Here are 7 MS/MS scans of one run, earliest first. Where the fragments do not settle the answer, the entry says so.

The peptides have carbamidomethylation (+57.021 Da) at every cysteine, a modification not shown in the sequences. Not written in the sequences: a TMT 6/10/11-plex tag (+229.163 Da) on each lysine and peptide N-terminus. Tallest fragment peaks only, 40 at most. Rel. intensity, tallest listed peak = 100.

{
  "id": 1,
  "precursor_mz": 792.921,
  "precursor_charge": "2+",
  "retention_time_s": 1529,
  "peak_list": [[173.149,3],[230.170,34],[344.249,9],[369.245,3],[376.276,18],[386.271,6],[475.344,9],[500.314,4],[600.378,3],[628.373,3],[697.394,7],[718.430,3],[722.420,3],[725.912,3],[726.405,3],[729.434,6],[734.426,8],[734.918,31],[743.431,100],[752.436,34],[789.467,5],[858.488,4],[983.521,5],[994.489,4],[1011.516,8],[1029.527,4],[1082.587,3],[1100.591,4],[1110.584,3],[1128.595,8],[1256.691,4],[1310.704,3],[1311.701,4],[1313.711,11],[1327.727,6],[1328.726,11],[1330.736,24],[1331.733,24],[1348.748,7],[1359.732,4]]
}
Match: RNQS[Phospho]ANEVK selected as M+1 - 99%
Modifications: phosphorylation on S4 | Monoisotopic mass: 1582.8234 Da
Fragment matches: 376.276 (y_1); 475.344 (y_2); 718.430 (y_4); 789.467 (y_5); 386.271 (b_1); 500.314 (b_2); 628.373 (b_3); 858.488 (y_6-H3PO4); 1100.591 (y_8-H3PO4); 697.394 (b_4-H3PO4); 1011.516 (b_7-H3PO4); 1110.584 (b_8-H3PO4); 600.378 (a_3); 743.431 (precursor-H3PO4^2+); 230.170 (tag ion)

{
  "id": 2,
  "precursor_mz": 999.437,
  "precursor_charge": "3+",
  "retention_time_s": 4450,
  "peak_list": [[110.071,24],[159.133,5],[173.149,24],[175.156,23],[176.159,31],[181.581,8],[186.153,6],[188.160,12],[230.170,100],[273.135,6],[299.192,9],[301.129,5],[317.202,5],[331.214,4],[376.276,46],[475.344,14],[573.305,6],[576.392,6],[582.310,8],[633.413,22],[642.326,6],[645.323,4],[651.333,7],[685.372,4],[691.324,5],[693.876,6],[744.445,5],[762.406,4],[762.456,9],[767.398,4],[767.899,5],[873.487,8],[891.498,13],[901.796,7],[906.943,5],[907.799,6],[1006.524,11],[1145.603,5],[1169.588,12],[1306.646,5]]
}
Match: unidentified

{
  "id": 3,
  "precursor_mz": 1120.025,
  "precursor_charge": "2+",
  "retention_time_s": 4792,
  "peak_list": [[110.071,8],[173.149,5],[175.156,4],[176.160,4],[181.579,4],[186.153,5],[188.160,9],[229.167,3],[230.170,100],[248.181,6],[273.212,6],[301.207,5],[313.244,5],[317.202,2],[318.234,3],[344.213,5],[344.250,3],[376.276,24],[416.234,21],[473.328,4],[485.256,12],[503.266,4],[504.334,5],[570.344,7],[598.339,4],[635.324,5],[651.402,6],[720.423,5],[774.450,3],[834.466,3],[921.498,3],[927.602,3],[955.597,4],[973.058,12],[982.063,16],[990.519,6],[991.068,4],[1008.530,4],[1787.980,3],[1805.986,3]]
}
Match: ADS[Phospho]IKS[Phospho]SNS[Phospho]FQK - 90%; ADS[Phospho]IKSS[Phospho]NS[Phospho]FQK - 5%
Localization is not certain.
Modifications: phosphorylation on S3, phosphorylation on S6 and phosphorylation on S9 | Monoisotopic mass: 2238.0344 Da
Fragment matches, taking the likeliest candidate: 376.276 (y_1); 504.334 (y_2); 651.402 (y_3); 301.207 (b_1); 416.234 (b_2); 720.423 (y_4-H3PO4); 834.466 (y_5-H3PO4); 921.498 (y_6-H3PO4); 485.256 (b_3-H3PO4); 598.339 (b_4-H3PO4); 955.597 (b_5-H3PO4); 273.212 (a_1); 230.170 (tag ion)

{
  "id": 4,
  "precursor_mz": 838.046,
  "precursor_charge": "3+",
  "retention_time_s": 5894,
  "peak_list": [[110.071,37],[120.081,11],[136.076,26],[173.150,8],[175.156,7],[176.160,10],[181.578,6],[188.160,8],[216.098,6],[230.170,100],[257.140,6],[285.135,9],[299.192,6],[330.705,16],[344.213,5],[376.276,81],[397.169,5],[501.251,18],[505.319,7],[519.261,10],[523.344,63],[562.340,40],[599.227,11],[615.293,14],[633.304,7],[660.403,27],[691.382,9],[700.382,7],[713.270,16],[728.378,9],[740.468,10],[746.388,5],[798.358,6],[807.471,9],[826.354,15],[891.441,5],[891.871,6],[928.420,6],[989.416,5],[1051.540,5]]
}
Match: SSNNIYT[Phospho]NEEDEFHFK - 25%; SSNNIY[Phospho]TNEEDEFHFK - 20%; S[Phospho]SNNIYTNEEDEFHFK - 15%; something else - 40%
Localization is not certain.
Fragment matches, taking the likeliest candidate: 376.276 (y_1); 523.344 (y_2); 660.403 (y_3); 330.705 (y_3^2+); 807.471 (y_4); 1051.540 (y_6); 501.251 (b_3-NH3); 615.293 (b_4-NH3); 728.378 (b_5-NH3); 891.441 (b_6-NH3); 257.140 (internal-FH-CO); 285.135 (internal-FH); 110.071 (immonium H); 120.081 (immonium F); 136.076 (immonium Y); 230.170 (tag ion)

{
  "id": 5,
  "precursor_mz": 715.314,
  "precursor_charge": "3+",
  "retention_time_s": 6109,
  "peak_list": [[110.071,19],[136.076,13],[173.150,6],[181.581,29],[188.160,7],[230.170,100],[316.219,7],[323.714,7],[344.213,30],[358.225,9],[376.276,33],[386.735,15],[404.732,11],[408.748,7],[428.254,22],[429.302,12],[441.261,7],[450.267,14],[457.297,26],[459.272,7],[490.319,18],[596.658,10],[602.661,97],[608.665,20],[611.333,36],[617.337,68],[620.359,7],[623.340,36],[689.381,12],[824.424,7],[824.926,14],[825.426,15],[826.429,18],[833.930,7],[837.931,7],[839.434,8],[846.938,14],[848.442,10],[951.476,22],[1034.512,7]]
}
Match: NLYS[Phospho]FDT[Phospho]TS[Phospho]RNK - 80%; NLYS[Phospho]FDTT[Phospho]S[Phospho]RNK - 10%; NLYS[Phospho]FDT[Phospho]T[Phospho]SRNK - 5%
Localization is not certain.
Fragment matches, taking the likeliest candidate: 376.276 (y_1); 490.319 (y_2); 323.714 (y_3^2+); 344.213 (b_1); 457.297 (b_2); 620.359 (b_3); 358.225 (y_4-H3PO4^2+); 408.748 (y_5-H3PO4^2+); 689.381 (b_4-H3PO4); 951.476 (b_6-H3PO4); 316.219 (a_1); 429.302 (a_2); 136.076 (immonium Y); 230.170 (tag ion)

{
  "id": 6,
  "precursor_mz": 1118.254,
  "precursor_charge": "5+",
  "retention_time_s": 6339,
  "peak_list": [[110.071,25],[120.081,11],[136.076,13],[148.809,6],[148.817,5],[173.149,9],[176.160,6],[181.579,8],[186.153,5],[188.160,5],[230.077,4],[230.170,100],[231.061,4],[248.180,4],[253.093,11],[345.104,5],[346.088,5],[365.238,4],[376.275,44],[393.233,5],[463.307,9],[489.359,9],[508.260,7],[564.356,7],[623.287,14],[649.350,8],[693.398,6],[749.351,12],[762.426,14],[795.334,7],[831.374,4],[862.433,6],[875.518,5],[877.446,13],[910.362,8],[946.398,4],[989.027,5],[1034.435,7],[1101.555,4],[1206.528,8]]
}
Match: YDDGDDKYDDDDNKYDDDDDIYDDDDDFNFDHDS[Phospho]ETSK selected as M+1 - 90%
Modifications: phosphorylation on S34 | Monoisotopic mass: 5585.2471 Da
Fragment matches: 376.275 (y_1); 463.307 (y_2); 564.356 (y_3); 693.398 (y_4); 393.233 (b_1); 508.260 (b_2); 623.287 (b_3); 795.334 (b_5); 910.362 (b_6); 762.426 (y_5-H3PO4); 877.446 (y_6-H3PO4); 365.238 (a_1); 230.077 (internal-DN); 231.061 (internal-DD); 253.093 (internal-DH); 345.104 (internal-DDN); 346.088 (internal-DDD); 110.071 (immonium H); 120.081 (immonium F); 136.076 (immonium Y); 230.170 (tag ion)

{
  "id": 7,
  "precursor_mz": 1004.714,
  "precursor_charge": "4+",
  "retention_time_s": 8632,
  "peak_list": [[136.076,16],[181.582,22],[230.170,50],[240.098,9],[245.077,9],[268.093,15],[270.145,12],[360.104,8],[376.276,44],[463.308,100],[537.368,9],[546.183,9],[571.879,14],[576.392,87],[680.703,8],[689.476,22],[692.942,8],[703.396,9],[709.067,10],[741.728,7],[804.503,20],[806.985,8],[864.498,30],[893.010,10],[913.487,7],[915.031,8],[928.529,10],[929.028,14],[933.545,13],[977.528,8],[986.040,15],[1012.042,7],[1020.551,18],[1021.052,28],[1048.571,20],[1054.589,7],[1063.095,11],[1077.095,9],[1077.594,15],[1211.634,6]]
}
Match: no peptide assigned

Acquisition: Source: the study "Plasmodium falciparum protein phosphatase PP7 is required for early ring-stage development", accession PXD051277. Species: Plasmodium falciparum 3D7. Experimental condition: strain: 3D7 DiCre PP7-HA:loxP; material: schizonts (saponin-lysed parasite pellet); medium: RPMI 1640 with Albumax II in human erythrocytes; extract: SMOAC phosphopeptide enrichment, basic reversed-phase fractionation; tmt channels: vehicle (DMSO) vs rapamycin-induced PP7 disruption, 5 each; fraction: fraction 4. Peptides were generated by digestion with trypsin. The instrument was Orbitrap Eclipse, and the fragmentation method was HCD.